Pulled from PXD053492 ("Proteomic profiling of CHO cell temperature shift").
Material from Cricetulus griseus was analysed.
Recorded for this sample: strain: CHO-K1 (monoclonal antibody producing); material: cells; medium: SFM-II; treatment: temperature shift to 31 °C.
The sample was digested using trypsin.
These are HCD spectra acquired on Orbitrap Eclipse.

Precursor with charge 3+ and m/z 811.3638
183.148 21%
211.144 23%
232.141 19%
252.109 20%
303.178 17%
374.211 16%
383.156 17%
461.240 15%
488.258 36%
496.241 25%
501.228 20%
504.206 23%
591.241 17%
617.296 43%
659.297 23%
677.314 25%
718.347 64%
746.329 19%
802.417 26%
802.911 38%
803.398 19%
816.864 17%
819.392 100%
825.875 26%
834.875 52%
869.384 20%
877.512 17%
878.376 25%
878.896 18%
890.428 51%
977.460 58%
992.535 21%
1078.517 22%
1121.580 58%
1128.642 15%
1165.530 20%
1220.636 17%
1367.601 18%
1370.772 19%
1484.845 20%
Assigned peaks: [(183.148, "internal-PL-CO"), (211.144, "internal-PL"), (232.141, "y_2"), (303.178, "y_3"), (374.211, "y_4"), (383.156, "b_4-H2O"), (461.240, "internal-SPLY"), (488.258, "y_5"), (496.241, "b_5-H2O"), (504.206, "internal-PGFSD"), (591.241, "internal-PGFSDS"), (617.296, "y_6"), (659.297, "b_6-H2O"), (677.314, "b_6"), (718.347, "y_7"), (746.329, "b_7-H2O"), (819.392, "y_8"), (825.875, "y_17-H2O++"), (834.875, "y_17++"), (869.384, "y_18-H2O++"), (878.376, "y_18++"), (890.428, "y_9"), (977.460, "y_10"), (1078.517, "y_11"), (1165.530, "y_12"), (1367.601, "y_14")]
Proposed peptide: ESSPLYSPGFSDSTSATTENAAGR
Reliability: confident
Alternatives: -
Modifications: none
Chemical formula: C101H154N28O42
Bonds covered: 14 of 23